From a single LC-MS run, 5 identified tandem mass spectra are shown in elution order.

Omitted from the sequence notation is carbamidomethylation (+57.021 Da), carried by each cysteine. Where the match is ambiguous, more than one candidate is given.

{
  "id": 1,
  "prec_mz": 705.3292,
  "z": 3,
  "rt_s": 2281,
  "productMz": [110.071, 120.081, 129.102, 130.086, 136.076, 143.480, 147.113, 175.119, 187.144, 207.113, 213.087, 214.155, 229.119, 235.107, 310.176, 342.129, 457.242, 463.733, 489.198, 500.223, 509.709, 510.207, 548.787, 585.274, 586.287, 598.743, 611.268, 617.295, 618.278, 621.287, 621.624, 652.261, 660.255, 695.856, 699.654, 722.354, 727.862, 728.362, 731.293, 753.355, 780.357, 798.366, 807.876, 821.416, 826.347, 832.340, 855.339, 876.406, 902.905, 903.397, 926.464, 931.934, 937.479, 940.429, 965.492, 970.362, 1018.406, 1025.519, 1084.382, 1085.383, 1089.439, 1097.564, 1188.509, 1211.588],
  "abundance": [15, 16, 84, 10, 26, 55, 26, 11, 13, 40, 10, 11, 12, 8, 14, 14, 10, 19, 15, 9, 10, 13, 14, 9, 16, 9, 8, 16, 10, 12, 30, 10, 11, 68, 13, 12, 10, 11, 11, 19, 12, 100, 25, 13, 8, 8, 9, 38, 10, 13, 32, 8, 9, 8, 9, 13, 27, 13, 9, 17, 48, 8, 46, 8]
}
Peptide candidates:
  SFQHCATADAVKPDEFYK (confidence 99%)
Modifications: only the fixed ones
Formula: C94H136N24O30S
Calculated mass: 2112.9575 Da
Precursor error: +3.9 ppm
Bond coverage: 15 of 17
Identified fragments: imm H 110.07, imm F 120.08, y1-H2O 129.10, y1-NH3 130.09, imm Y 136.08, y1 147.11, a2 207.11, int. PD 213.09, b2 235.11, y2 310.18, int. PDE 342.13, y3 457.24, y7++ 463.73, int. PDEF 489.20, b4 500.22, b9++ 509.71, y9++ 548.79, y4 586.29, int. PDEFY 652.26, b5 660.26, parent-NH3+++ 699.65, y13++ 727.86, y13++ 13C 728.36, b6 731.29, y6-H2O 780.36, y6 798.37, y14++ 807.88, b7 832.34, y15++ 876.41, b16++ 902.91, y7 926.46, y16++ 940.43, b9 1018.41, y8 1025.52, b10 1089.44, b11 1188.51, y10 1211.59

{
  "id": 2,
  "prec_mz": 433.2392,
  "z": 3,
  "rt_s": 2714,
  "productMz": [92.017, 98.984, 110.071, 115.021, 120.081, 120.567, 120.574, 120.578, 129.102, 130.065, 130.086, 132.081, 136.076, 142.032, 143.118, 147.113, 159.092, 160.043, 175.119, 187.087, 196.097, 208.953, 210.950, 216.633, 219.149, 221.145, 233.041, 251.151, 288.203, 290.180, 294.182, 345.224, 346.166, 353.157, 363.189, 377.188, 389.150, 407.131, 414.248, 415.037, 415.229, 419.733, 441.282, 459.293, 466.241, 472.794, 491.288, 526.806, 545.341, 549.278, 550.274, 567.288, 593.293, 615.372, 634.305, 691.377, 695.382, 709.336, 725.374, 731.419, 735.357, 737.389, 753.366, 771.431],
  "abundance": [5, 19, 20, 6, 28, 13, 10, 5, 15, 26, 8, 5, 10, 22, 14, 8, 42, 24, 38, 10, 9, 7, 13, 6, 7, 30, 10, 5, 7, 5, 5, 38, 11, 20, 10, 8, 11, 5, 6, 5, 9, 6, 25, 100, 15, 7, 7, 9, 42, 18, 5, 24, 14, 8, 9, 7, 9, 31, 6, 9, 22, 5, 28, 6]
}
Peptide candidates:
  TNHITWLSGIR (confidence 99%)
Modifications: none
Formula: C58H92N18O16
Calculated mass: 1296.6939 Da
Precursor error: +1.5 ppm
Bond coverage: 8 of 10
Identified fragments: imm H 110.07, imm W 159.09, y1 175.12, y4++ 216.63, y2 288.20, y3 345.22, b3 353.16, b6++ 377.19, y4-H2O 414.25, y4-NH3 415.23, b4 466.24, y5 545.34, b5-H2O 549.28, b5 567.29, a6 725.37, y6 731.42, b6-H2O 735.36, b6 753.37

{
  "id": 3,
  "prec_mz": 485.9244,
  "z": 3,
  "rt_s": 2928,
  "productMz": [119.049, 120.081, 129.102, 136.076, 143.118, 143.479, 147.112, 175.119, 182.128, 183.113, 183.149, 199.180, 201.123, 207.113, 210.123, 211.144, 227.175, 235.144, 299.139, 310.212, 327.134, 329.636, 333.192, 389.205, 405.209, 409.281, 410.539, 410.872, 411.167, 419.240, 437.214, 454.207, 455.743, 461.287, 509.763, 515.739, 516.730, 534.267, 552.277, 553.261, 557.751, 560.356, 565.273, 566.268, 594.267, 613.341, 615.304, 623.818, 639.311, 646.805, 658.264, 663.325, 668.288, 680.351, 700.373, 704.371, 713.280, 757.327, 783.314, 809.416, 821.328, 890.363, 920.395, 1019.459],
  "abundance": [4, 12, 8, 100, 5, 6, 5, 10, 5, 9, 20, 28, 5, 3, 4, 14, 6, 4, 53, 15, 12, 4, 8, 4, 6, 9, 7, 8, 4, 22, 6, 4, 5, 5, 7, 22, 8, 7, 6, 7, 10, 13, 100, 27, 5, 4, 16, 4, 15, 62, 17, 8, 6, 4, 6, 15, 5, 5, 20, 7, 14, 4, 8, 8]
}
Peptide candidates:
  AHIDPLGISFGSNK (confidence 99%)
Modifications: none
Formula: C65H102N18O20
Calculated mass: 1454.7518 Da
Precursor error: -0.3 ppm
Bond coverage: 8 of 13
Identified fragments: imm F 120.08, y1-H2O 129.10, y1 147.11, y4 405.21, b4 437.21, b5 534.27, y5 552.28, y6 639.31, b7 704.37, y8 809.42

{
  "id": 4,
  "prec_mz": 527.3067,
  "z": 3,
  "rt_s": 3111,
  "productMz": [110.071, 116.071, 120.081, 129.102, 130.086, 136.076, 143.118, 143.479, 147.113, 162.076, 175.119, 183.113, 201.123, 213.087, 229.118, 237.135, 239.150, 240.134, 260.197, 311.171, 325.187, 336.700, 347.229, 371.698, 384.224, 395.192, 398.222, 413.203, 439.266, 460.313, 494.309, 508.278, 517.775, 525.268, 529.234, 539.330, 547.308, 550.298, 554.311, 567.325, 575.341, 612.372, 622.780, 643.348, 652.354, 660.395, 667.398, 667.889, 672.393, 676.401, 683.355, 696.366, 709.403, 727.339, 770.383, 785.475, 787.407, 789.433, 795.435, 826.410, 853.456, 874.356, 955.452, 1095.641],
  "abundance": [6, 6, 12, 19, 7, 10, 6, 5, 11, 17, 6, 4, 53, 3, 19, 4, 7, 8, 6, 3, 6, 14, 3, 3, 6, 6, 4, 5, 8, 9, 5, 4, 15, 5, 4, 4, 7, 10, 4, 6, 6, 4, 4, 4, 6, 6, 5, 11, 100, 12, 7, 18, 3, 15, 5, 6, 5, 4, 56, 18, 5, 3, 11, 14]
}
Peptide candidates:
  DIQKPNVIPDLSIK (confidence 99%)
Modifications: none
Formula: C71H122N18O22
Calculated mass: 1578.8981 Da
Precursor error: +0.1 ppm
Bond coverage: 11 of 13
Identified fragments: y1-H2O 129.10, y1-NH3 130.09, y1 147.11, a2 201.12, int. PD 213.09, b2 229.12, y2 260.20, int. PNV 311.17, y6++ 336.70, y3 347.23, b7++ 398.22, int. PDLS 413.20, int. KPNV 439.27, y4 460.31, y5 575.34, y11++ 612.37, b12-NH3++ 652.35, y12-H2O++ 667.40, y12-NH3++ 667.89, y6 672.39, y12++ 676.40, b6 696.37, y7 785.48, b7 795.44, y10 1095.64

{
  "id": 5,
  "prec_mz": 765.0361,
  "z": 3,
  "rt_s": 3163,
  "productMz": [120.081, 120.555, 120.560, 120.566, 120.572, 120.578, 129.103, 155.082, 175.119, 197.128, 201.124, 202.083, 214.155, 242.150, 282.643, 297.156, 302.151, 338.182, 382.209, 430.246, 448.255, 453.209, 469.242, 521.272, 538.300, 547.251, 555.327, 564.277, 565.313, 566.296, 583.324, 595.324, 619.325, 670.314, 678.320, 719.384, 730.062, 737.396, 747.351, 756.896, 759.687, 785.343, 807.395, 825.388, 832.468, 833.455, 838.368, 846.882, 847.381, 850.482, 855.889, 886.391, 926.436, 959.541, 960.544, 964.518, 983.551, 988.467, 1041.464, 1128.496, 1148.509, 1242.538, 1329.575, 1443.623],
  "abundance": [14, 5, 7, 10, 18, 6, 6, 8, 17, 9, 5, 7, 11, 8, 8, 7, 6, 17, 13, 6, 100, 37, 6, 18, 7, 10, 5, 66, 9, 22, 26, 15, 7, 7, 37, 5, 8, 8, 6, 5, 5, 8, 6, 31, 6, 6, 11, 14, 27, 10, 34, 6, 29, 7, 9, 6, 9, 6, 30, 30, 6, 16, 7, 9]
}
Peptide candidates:
  QLGNGLPGLNSNSDTFNPEYR (confidence 99%)
Modifications: none
Formula: C98H149N29O35
Calculated mass: 2292.0771 Da
Precursor error: +4.1 ppm
Bond coverage: 14 of 20
Identified fragments: imm F 120.08, int. PG 155.08, y1 175.12, int. NS 202.08, a2 214.16, b2 242.15, y4++ 282.64, y2 338.18, int. NGLP 382.21, b5-NH3 453.21, int. PGLNS 469.24, y4-NH3 547.25, a6 555.33, y4 564.28, b6-H2O 565.31, b6-NH3 566.30, b6 583.32, y5 678.32, b8-H2O 719.38, b8 737.40, y6 825.39, b9-H2O 832.47, b9-NH3 833.46, y15-H2O++ 846.88, y15-NH3++ 847.38, b9 850.48, y15++ 855.89, y7 926.44, b10 964.52, y8 1041.46, y9 1128.50, y10 1242.54, y11 1329.58, y12 1443.62

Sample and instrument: For digestion, trypsin was used. Tandem mass spectra were obtained on Orbitrap Ascend.